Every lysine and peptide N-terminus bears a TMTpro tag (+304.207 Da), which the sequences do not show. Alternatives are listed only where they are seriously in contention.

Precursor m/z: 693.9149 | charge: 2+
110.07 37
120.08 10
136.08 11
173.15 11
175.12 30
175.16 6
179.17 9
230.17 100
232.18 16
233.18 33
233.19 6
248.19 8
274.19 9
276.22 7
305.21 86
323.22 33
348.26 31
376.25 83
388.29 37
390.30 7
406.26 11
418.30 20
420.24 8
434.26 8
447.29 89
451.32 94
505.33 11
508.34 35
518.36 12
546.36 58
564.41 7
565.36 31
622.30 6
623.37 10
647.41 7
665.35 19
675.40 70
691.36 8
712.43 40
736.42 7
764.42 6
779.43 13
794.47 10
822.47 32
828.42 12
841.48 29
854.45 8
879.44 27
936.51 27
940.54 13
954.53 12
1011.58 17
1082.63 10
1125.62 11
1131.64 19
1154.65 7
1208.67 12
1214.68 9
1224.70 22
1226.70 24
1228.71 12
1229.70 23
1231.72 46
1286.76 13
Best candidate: AAVEFNK [near certain]
Mods: only the fixed ones
Molecular formula: C51[13C]14H105N11[15N]4O17
Monoisotopic mass: 1385.8164 Da
Mass error: -0.8 ppm
Backbone bonds with an ion: 6 of 6
Protein's organism: Homo sapiens
Measured neutral mass: 1385.815 Da
Order not shown by the fragments: none
Annotation:
451.32 → y1
447.29 → b2
305.21 → intact tag
376.25 → b1
675.40 → b4
546.36 → b3
712.43 → y3
822.47 → b5
565.36 → y2
348.26 → a1
841.48 → y4
936.51 → b6
1011.58 → y6
940.54 → y5
518.36 → a3
120.08 → F immonium
794.47 → a5
647.41 → a4

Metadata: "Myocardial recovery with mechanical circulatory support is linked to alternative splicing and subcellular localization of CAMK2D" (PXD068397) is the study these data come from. The sample is from Homo sapiens. Enzymatic digestion was performed using trypsin. MS used: Q Exactive HF-X. Processing: isotope clusters collapsed and converted to charge 1; other peaks left as measured.